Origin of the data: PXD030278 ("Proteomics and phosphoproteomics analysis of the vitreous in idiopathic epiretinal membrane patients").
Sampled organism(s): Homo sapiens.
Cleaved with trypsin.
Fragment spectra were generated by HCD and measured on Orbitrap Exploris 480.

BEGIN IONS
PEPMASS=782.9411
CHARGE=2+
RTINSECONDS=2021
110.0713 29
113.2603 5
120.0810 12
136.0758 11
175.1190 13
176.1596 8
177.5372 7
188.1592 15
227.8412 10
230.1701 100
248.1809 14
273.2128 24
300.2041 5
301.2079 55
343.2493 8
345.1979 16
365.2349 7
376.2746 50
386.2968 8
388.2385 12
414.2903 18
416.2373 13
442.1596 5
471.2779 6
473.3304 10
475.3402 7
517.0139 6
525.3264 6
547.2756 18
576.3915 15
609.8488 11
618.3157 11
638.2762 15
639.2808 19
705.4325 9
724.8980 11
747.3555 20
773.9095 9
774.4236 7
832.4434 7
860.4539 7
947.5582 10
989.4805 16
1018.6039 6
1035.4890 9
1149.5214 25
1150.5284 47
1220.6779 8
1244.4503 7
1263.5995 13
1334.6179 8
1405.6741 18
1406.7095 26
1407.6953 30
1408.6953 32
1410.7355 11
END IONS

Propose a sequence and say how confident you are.
(+229.16)-DAMAELETVK(+229.16)
Posterior probability: 90%

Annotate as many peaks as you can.
mz,ion
230.1701,cleaved tag
345.1979,b1
376.2746,y1
388.2385,a2
416.2373,b2
475.3402,y2
547.2756,b3
576.3915,y3
618.3157,b4
705.4325,y4
747.3555,b5
774.4236,precursor-NH3^2+
832.4434,a6
860.4539,b6
947.5582,y6
989.4805,b7
1018.6039,y7
1220.6779,y9